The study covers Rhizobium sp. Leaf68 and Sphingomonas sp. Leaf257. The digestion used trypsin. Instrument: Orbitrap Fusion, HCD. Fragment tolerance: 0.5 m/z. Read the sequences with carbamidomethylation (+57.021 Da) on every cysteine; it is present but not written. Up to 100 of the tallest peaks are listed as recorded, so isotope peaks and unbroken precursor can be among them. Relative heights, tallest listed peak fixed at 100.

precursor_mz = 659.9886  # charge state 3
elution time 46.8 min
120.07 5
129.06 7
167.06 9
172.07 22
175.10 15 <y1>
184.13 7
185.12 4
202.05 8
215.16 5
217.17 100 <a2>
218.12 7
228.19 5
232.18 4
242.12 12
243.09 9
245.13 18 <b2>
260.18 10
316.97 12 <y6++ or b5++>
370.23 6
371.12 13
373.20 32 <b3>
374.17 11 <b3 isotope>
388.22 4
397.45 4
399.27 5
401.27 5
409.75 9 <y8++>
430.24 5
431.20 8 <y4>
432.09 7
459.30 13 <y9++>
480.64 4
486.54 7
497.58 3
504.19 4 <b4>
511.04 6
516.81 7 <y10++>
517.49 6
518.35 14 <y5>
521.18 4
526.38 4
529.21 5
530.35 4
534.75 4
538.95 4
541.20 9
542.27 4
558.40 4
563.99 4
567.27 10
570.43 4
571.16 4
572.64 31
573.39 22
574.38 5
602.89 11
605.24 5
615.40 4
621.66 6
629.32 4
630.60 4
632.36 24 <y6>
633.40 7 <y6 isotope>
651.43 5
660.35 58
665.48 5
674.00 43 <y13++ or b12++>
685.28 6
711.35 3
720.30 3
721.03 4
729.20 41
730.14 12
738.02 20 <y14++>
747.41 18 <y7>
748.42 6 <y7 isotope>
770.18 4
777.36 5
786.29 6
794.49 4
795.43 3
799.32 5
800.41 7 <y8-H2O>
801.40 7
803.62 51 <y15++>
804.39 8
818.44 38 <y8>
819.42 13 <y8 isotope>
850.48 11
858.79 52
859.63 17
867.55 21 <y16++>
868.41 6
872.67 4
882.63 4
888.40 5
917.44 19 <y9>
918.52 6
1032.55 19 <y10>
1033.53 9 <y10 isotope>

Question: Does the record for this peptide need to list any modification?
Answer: No modification to report.

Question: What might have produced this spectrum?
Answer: MIQMQSNLDVADNSGAKR (prob. 0.99)

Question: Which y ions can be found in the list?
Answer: y1, y4, y5, y6, y7, y8, y9, y10, y14, y15 and y16.

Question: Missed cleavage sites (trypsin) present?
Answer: Total missed: 1 (after K17).